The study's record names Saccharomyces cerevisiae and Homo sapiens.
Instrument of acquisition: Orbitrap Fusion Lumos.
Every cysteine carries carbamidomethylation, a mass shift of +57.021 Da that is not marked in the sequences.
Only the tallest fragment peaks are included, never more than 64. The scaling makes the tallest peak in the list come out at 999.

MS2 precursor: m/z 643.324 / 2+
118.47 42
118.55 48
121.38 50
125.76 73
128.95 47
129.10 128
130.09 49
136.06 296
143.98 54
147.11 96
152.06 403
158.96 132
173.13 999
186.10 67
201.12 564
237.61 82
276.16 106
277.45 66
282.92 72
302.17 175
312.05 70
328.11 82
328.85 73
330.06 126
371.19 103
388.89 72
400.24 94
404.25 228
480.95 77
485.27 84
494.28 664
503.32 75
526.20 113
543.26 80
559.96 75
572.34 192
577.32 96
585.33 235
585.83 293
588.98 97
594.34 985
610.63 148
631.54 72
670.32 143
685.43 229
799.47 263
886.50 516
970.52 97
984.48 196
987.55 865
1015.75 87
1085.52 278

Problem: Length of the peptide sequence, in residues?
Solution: The peptide is 11 residues long.

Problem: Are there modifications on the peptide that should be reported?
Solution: Yes, the following: phosphorylation on S7.

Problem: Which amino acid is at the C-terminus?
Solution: Residue: lysine (K).

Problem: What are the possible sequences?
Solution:
* SLTSNIS[Phospho]VKEK: 99%

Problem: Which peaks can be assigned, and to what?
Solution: 129.10 = y1-H2O, 130.09 = y1-NH3, 147.11 = y1, 173.13 = a2, 201.12 = b2, 276.16 = y2, 302.17 = b3, 371.19 = b4-H2O, 400.24 = y7-H3PO4++, 404.25 = y3, 494.28 = y9-H3PO4++, 503.32 = y4, 543.26 = y9++, 572.34 = y5-H3PO4, 594.34 = precursor-H3PO4++, 670.32 = y5, 685.43 = y6-H3PO4, 799.47 = y7-H3PO4, 886.50 = y8-H3PO4, 984.48 = y8, 987.55 = y9-H3PO4, 1085.52 = y9